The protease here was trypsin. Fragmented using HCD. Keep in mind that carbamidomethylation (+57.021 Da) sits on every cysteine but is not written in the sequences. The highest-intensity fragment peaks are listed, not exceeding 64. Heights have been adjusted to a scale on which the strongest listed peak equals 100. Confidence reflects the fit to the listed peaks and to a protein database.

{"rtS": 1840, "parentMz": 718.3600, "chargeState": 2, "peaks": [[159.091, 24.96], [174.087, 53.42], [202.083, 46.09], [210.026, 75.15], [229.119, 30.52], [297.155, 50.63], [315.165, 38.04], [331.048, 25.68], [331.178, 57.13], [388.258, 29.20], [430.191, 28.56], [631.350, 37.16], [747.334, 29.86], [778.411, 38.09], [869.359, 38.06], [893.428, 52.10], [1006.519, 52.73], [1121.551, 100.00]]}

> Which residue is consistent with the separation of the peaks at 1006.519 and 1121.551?
A residue mass of 115.027, that of aspartate (D), matches the observed gap of 115.032.

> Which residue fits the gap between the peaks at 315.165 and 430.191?
gap=115.026; residue=aspartate (D); residue mass=115.027

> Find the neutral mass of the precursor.
1434.705 Da, from (m/z − 1.00728) × 2.

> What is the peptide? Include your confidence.
NSIDLDFDQQIK
P(correct): 0.99

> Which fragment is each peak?
174.087 a2; 202.083 b2; 229.119 internal ID; 297.155 b3-18; 315.165 b3; 388.258 y3; 430.191 b4; 631.350 y5; 778.411 y6; 893.428 y7; 1006.519 y8; 1121.551 y9

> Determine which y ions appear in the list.
y3, y5, y6, y7, y8 and y9.

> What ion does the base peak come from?
Ion y9 is the peak at m/z 1121.551: the last 9 residues (DLDFDQQIK), charge 1+.

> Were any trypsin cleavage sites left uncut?
Zero missed sites.